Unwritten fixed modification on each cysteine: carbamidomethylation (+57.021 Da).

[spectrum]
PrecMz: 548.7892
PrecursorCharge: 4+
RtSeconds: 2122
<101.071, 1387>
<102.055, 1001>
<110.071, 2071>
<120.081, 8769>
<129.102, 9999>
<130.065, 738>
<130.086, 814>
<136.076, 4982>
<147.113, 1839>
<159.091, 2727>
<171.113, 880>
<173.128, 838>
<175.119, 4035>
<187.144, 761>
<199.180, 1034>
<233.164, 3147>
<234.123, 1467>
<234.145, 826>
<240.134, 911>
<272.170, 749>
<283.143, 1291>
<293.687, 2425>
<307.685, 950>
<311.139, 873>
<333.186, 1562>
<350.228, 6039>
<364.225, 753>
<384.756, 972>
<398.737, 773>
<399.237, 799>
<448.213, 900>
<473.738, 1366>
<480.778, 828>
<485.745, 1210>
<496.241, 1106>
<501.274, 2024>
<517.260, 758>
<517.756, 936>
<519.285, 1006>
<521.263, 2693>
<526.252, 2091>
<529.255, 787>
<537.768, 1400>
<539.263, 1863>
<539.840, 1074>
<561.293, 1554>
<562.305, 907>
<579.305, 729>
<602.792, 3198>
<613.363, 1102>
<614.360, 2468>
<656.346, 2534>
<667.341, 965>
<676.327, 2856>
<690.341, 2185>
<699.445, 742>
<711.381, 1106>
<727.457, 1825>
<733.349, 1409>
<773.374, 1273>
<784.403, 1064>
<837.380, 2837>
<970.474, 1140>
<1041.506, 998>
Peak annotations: {"147.11": "y1 +K", "234.15": "y2 +S", "519.29": "y4 +RE", "656.35": "y5 +H", "784.40": "y6 +Q", "970.47": "y7 +W", "485.75": "y7++", "1041.51": "y8 +A", "521.26": "y8++", "602.79": "y9++ +Y", "676.33": "y10++ +F", "733.35": "y11++ +N", "501.27": "b4", "614.36": "b5 +L", "307.69": "b5++", "364.23": "b6++ +L", "129.10": "y1-H2O", "130.09": "y1-NH3", "283.14": "FY-CO internal", "311.14": "FY internal", "101.07": "immonium Q", "102.06": "immonium E", "110.07": "immonium H", "120.08": "immonium F", "136.08": "immonium Y", "159.09": "immonium W"}
Peptide candidates:
* SRKELLNFYAWQHRESK	high, 99%
Calculated monoisotopic mass: 2191.1287 Da
Mass error: -0.4 ppm
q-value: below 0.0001
From protein: Ribosomal RNA-processing protein 7 homolog A (RRP7A, Q9Y3A4)
Location: 234-250
Species: Homo sapiens
Precursor neutral mass: 2191.128 Da
Order not shown by the fragments: S1-E4, R14-E15

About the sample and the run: The sample is from Homo sapiens. The protein sample was treated with trypsin for digestion. The fragmentation method was HCD, and the measurements were made on Orbitrap Exploris 240.